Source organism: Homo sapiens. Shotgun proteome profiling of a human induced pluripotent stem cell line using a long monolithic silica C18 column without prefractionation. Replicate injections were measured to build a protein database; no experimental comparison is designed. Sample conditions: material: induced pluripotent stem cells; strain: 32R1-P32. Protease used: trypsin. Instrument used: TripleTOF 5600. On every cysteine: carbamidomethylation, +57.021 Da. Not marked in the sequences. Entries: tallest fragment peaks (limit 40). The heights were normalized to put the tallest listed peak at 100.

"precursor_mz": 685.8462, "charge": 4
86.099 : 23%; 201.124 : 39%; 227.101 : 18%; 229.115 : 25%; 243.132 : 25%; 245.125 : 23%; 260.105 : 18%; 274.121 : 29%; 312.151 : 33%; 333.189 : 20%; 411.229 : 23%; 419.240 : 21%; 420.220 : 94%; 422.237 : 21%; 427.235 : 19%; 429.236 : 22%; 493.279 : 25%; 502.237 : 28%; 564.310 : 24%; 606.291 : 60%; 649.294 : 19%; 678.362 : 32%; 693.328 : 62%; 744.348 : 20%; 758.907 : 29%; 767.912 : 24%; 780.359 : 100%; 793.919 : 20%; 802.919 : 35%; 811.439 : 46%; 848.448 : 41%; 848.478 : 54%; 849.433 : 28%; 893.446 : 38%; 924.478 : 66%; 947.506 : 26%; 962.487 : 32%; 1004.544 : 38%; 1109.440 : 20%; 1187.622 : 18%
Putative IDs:
1) DLTVLDHTRPTALTSPELSSWSASR | 0.90
Formula: C118H190N34O41 | Error: -9.9 ppm | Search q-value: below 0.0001 | Species: Homo sapiens
What each peak is: {"y3": 333.189, "y4": 420.220, "y5": 606.291, "y6": 693.328, "y7": 780.359, "y8": 893.446, "b2": 229.115, "b4": 429.236, "b14^2+": 767.912, "b15^2+": 811.439, "b17^2+": 924.478, "y2-NH3": 245.125, "b3-H2O": 312.151, "b4-H2O": 411.229, "b14-H2O^2+": 758.907, "b15-NH3^2+": 802.919, "a2": 201.124, "int PE": 227.101, "int EL": 243.132, "immonium L/I": 86.099}